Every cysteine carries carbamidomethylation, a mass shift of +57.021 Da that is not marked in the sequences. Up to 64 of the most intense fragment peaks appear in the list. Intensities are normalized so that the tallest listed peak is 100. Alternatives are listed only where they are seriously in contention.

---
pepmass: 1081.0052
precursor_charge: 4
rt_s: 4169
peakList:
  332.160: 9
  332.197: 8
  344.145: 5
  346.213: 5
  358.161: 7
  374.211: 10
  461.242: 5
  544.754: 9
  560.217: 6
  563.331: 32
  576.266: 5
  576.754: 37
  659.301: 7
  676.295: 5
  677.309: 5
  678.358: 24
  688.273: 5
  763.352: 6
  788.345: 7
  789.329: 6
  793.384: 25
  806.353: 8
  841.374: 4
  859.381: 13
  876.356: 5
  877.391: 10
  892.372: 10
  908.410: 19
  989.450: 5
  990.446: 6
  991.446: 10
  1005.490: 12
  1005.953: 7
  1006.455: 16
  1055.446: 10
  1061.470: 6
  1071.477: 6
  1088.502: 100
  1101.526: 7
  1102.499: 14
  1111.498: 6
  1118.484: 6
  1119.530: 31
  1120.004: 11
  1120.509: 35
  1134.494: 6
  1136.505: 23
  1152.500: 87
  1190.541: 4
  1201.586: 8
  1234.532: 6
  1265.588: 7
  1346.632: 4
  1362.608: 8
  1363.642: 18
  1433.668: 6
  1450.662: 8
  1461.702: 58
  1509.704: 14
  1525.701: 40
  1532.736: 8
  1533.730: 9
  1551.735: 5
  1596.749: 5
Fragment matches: y4 at 563.331, y5 +D at 678.358, y6 +D at 793.384, y7 +D at 908.410, y8 +M(+15.99) at 1055.446, y9 +P at 1152.500, y9++ at 576.754, y10 +I at 1265.588, y12 +PY at 1525.701, y12++ at 763.352, y13 +A at 1596.749, b3 +LFA at 332.197, b4 +E at 461.242, b5 +D at 576.266, b6 +T at 677.309, b7 +E at 806.353, b8 +A at 877.391, b9 +K at 1005.490, b10 +N at 1119.530, b12 +PF at 1363.642, b14 +ST at 1551.735, b18++ at 1005.953, b20++ +LD at 1120.004, y8-CH4SO at 991.446, y9-CH4SO at 1088.502, y9-H2O at 1134.494, y9-CH4SO++ at 544.754, y10-CH4SO at 1201.586, y12-CH4SO at 1461.702, y13-CH4SO at 1532.736, b6-H2O at 659.301, b7-H2O at 788.345, b8-H2O at 859.381, b10-H2O at 1101.526, b10-NH3 at 1102.499, b12-NH3 at 1346.632, b13-NH3 at 1433.668, b14-H2O at 1533.730, b20-NH3++ at 1111.498, internal PFS at 332.160, internal DLD at 344.145, internal DLE at 358.161, internal PYI at 374.211, internal PFSTQD at 676.295, b18++ 13C at 1006.455
Shortlist:
1. LFAEDTEAKNPFSTQDTDLDLEMLAPYIPM(+15.99)DDDFQLR	almost certain, 99%
Chemical formula: C190H286N44O67S2 | Monoisotopic mass: 4319.9766 Da | Precursor mass error: +3.5 ppm | Share of listed intensity explained: 82% | From protein: Hypoxia-inducible factor 1-alpha (HIF1A, Q16665) | Organism: Homo sapiens | Measured neutral mass: 4319.992 Da | Order not fixed by the main ion series: L1-A3, P11-F12, S13-T14, Q15-D18, L19-D20, L21-L24, P26-Y27, F34-R37

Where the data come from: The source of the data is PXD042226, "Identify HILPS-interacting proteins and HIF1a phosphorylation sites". The sample was prepared from Homo sapiens. Protease for the digest: trypsin. The fragmentation method was HCD, and the measurements were made on Q Exactive.